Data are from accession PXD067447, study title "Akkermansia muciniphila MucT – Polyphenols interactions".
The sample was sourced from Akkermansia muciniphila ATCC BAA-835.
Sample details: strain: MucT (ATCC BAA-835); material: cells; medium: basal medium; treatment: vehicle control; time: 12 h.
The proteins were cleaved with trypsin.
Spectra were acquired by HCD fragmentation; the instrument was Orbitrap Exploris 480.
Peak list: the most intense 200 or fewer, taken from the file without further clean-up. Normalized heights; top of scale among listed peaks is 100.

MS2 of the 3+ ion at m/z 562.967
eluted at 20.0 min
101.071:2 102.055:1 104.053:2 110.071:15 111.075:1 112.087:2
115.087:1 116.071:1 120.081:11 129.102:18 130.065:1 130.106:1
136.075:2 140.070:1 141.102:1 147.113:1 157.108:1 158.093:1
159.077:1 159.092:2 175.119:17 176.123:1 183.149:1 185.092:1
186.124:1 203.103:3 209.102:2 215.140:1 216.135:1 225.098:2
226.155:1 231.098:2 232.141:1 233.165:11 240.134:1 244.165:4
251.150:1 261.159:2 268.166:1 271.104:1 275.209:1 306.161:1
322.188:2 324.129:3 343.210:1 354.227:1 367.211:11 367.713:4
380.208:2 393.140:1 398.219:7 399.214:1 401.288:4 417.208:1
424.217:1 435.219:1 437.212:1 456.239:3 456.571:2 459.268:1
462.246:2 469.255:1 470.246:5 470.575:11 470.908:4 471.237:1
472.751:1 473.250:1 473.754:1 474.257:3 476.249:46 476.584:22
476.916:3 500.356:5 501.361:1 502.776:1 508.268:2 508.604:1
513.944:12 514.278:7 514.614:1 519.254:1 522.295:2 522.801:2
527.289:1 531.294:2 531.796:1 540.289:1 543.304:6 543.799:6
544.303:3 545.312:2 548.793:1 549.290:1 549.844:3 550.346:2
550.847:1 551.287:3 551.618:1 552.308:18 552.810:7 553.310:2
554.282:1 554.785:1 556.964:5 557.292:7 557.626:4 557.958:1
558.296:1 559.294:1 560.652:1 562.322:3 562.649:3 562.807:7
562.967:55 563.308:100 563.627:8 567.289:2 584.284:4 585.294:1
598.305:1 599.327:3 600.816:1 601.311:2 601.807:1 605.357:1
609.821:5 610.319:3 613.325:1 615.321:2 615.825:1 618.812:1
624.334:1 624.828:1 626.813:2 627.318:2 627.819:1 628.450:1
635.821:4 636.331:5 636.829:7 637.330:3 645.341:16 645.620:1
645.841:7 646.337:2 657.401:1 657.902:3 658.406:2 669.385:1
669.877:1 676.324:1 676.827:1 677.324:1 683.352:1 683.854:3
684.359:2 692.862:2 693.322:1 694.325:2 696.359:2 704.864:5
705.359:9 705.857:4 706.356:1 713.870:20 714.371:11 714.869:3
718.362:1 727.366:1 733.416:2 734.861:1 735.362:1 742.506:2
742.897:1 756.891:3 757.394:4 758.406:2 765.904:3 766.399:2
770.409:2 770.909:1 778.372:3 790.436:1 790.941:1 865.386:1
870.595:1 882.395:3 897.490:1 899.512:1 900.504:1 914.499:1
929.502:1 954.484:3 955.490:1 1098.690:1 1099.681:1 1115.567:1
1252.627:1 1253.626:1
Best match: FLHADVRDASLMRR
Estimated probability: 99%
Mods: none
Molecular formula: C72H119N25O20S
Theoretical neutral mass: 1685.8784 Da
Explained intensity: 55%
Bonds covered: 9 of 13
From protein: dTDP-glucose 4,6-dehydratase (Amuc_0209, B2UMA4)
Observed mass: 1685.879 Da
Explained peaks: 104.053 = M immonium; 110.071 = H immonium; 111.075 = H immonium iso1; 112.087 = R-NH3 immonium; 120.081 = F immonium; 157.108 = y1-H2O; 158.093 = y1-NH3; 159.077 = int AS; 175.119 = y1; 176.123 = y1 iso1; 209.102 = int HA; 233.165 = a2; 251.150 = int LH; 261.159 = b2; 322.188 = int LHA; 324.129 = int HAD; 367.211 = y6++; 367.713 = y6++ iso1; 380.208 = b3-H2O; 398.219 = b3; 437.212 = int LHAD; 469.255 = b4; 476.249 = y12+++; 476.584 = y12+++ iso1; 476.916 = y12+++ iso2; 502.776 = y8++; 513.944 = y13+++; 514.278 = y13+++ iso1; 514.614 = y13+++ iso2; 543.304 = y9-H2O++; 543.799 = y9-NH3++; 544.303 = y9-NH3++ iso1; 552.308 = y9++; 552.810 = y9++ iso1; 553.310 = y9++ iso2; 556.964 = prec-H2O+++; 557.292 = prec-NH3+++; 557.626 = prec-NH3+++ iso1; 557.958 = prec-NH3+++ iso2; 558.296 = prec-NH3+++ iso3; 562.967 = prec+++; 584.284 = b5; 600.816 = y10-H2O++; 601.311 = y10-NH3++; 601.807 = y10-NH3++ iso1; 609.821 = y10++; 610.319 = y10++ iso1; 613.325 = b11++; 636.331 = y11-H2O++; 636.829 = y11-NH3++; 637.330 = y11-NH3++ iso1; 645.341 = y11++; 645.841 = y11++ iso1; 683.352 = b6; 704.864 = y12-H2O++; 705.359 = y12-NH3++; 705.857 = y12-NH3++ iso1; 706.356 = y12-NH3++ iso2; 713.870 = y12++; 714.371 = y12++ iso1; 714.869 = y12++ iso2; 733.416 = y6; 756.891 = b13++; 757.394 = b13++ iso1; 770.409 = y13++; 770.909 = y13++ iso1; 954.484 = b8; 955.490 = b8 iso1